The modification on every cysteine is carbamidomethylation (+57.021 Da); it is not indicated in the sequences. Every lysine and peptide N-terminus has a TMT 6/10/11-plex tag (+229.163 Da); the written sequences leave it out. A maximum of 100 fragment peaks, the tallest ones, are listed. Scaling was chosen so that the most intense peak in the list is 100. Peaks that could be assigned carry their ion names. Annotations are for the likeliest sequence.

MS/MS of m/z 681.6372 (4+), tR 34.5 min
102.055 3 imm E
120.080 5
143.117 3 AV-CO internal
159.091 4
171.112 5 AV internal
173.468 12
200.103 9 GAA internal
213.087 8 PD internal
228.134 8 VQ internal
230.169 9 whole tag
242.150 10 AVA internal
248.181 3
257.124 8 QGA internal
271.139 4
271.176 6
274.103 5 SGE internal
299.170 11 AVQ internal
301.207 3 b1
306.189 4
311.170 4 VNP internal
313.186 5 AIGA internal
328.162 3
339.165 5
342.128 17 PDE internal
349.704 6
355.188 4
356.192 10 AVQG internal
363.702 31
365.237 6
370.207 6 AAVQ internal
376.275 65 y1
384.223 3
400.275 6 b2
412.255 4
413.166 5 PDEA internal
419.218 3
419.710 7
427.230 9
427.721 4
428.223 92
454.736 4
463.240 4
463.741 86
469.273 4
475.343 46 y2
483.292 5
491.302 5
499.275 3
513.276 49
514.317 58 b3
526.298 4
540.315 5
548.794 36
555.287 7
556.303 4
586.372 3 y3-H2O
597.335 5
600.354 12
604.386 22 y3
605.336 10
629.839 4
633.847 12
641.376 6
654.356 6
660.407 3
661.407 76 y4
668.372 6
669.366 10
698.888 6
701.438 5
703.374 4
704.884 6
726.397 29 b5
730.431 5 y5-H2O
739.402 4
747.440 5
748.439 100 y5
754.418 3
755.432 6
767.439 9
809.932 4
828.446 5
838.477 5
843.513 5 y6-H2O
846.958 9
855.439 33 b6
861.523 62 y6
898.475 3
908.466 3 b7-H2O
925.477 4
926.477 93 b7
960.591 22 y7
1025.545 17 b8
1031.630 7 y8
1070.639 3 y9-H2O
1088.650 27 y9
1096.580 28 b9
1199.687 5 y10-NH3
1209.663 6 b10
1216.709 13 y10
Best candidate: AVNPDEAVAIGAAVQGAVLSGEVK, confident, 99%
Modified residues: only the fixed ones
Formula: C114[13C]8H205N29[15N]2O38
Theoretical neutral mass: 2722.5271 Da
Precursor mass error: -2.7 ppm
Matched intensity: 60%
Backbone bonds with an ion: 19 of 23
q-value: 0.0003
Protein match: Iron-sulfur cluster biogenesis chaperone, mitochondrial (CTHT_0033740, G0S5V3)
Taxon: Chaetomium thermophilum
Precursor neutral mass: 2722.520 Da
Stretches of unproven order: P4-D5, G11-V14

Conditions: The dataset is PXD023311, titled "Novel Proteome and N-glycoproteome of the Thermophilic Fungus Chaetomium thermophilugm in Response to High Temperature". Sample from Thermochaetoides thermophila. Sample conditions: strain: CGMCC 3.17990; material: mycelium; medium: CCM medium; time: 3 days growth; temperature: 30, 50 and 55 °C mixed in one TMT set; fraction: 8. Cleavage enzyme: trypsin. Instrument = Q Exactive Plus; fragmentation = HCD.